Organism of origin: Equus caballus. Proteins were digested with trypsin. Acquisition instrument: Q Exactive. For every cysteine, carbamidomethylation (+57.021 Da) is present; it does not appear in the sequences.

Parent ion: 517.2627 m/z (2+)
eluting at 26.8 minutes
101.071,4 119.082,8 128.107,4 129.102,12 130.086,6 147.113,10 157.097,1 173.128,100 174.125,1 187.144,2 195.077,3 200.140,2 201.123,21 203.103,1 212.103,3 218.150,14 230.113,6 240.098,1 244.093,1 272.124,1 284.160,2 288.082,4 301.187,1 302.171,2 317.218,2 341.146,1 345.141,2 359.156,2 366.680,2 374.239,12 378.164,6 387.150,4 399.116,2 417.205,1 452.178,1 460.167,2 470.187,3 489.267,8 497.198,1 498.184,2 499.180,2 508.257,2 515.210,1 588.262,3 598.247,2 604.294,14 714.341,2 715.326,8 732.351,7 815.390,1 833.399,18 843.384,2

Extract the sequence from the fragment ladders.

Precursor record: m/z 517.2627 | charge 2+ | neutral mass 1032.511 Da.

y ions read from the C-terminal end; the starting point is water plus a proton (19.018):
y1 147.113: +128.095 = K
y2 218.150: +71.037 = A
y3 317.218: +99.068 = V
y4 374.239: +57.021 = G
y5 489.267: +115.028 = D
y6 604.294: +115.027 = D
y7 732.351: +128.057 = Q
y8 833.399: +101.048 = T
From the last y ion to the intact peptide (MH+): 200.12 = a gap consistent with L/I + S, or T + V

b series, read from the N-terminus, starting from a proton (1.007):
b2 201.123: +200.116 = a gap consistent with L/I + S, or T + V
b3 302.171: +101.048 = T

Sequence with mass gaps: [gap 200.116]TQDDGVAK.

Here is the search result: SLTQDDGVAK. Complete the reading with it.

200.116 Da is SL, whose residues add up to 200.116.
Peptide mass: 1032.509 Da (calculated).

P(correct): 99%
Assignments: y1 (147.11), y2 (218.15), y3 (317.22), y4 (374.24), y5 (489.27), y6 (604.29), y7 (732.35), y7 2+ (366.68), y8 (833.40), y8 2+ (417.21), b2 (201.12), b3 (302.17), y1-H2O (129.10), y1-NH3 (130.09), y2-H2O (200.14), y7-H2O (714.34), y7-NH3 (715.33), y8-H2O (815.39), b3-H2O (284.16), a2 (173.13), p-H2O 2+ (508.26), int GV (157.10), int TQ-H2O (212.10), int TQ (230.11), int QD (244.09), int DGV (272.12), int DDG (288.08), int TQD (345.14), int DDGV (387.15), int TQDD (460.17), immonium Q (101.07)